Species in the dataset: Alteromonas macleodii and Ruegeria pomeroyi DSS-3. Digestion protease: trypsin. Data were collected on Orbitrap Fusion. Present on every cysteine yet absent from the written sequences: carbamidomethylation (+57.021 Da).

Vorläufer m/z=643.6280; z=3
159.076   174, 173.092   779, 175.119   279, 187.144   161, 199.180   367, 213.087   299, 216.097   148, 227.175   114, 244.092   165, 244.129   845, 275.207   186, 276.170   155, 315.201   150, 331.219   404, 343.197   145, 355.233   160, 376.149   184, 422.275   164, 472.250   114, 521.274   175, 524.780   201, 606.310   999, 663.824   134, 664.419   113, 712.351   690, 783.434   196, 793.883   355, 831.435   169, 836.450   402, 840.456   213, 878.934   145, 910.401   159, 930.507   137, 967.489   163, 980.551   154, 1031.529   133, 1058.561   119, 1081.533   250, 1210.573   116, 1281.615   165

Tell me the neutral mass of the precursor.
1927.862 Da, from (m/z − 1.00728) × 3.

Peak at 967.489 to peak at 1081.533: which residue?
With a residue mass of 114.043, asparagine (N) matches the gap of 114.044.

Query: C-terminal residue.
K, lysine.

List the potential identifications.
ASQDVM(+15.99)AENMGDELFKK (confidence 0.99)

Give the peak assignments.
159.076 b2; 275.207 y2; 422.275 y3; 836.450 y7; 967.489 y8; 1081.533 y9; 1210.573 y10; 1281.615 y11